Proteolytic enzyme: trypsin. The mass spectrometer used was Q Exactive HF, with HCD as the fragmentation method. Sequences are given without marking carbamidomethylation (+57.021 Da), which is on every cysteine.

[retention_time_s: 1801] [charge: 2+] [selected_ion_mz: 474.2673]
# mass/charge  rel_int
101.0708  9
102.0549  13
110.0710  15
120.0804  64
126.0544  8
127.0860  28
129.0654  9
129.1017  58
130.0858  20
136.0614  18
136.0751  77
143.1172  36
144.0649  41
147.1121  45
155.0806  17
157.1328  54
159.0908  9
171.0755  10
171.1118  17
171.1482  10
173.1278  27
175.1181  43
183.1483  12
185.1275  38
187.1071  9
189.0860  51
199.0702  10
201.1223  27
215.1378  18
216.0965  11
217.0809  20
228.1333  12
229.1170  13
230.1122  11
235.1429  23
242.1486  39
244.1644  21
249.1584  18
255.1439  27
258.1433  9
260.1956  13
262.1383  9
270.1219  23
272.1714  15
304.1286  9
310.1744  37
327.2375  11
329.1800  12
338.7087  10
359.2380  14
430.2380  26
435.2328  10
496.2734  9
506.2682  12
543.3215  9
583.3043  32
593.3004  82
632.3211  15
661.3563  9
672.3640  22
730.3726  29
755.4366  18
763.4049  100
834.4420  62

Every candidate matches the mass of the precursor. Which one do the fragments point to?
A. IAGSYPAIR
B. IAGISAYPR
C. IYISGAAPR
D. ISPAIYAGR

Answer: B
How many b and y ions does each candidate match? 7 for A, 9 for B, 3 for C and 3 for D.

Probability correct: 99%
Fragment annotation: 763.4049 is y7, 593.3004 is y5, 136.0751 is imm Y, 834.4420 is y8, 157.1328 is a2, 175.1181 is y1, 242.1486 is b3, 185.1275 is b2, 255.1439 is y2-NH3, 272.1714 is y2, 506.2682 is y4, 329.1800 is internal AGIS, 435.2328 is y3, 258.1433 is internal GIS